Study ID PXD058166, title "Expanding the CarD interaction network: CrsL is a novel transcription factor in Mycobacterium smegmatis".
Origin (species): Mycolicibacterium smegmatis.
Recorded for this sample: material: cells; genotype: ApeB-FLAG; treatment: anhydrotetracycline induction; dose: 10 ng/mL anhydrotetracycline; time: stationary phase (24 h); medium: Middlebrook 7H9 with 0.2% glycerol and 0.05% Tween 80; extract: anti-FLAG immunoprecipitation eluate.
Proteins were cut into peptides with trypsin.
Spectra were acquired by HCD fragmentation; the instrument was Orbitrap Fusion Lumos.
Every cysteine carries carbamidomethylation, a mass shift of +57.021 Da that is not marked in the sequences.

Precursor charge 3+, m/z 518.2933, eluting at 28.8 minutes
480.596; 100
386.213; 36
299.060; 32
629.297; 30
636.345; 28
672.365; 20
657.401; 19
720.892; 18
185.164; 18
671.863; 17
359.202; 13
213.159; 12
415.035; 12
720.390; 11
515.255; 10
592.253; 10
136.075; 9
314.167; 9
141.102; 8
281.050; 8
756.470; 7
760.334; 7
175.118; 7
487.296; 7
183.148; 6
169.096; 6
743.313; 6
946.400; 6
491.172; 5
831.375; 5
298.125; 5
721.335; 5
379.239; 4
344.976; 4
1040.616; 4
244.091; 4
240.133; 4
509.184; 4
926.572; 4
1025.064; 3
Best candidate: IPAACNGLVGLKPSR [very high]
Share of listed intensity explained: 50%; Protein's organism: Mycolicibacterium smegmatis
Matched peaks: y1 at 175.118, a2 at 183.148, internal PAA at 240.133, y3 at 359.202, y14+++ at 480.596, y4 at 487.296, y12++ at 636.345, y6 at 657.401, y13++ at 671.863, y13++ isotope at 672.365, y14++ at 720.390, y14++ isotope at 720.892, y7 at 756.470, y9 at 926.572, y10 at 1040.616
Likely also present: IVETYDAMNEGGPR [z=3] - b2 at 213.159, y4 at 386.213, y5 at 515.255, y6 at 629.297, b6 at 721.335, y7 at 760.334, y8 at 831.375, y9 at 946.400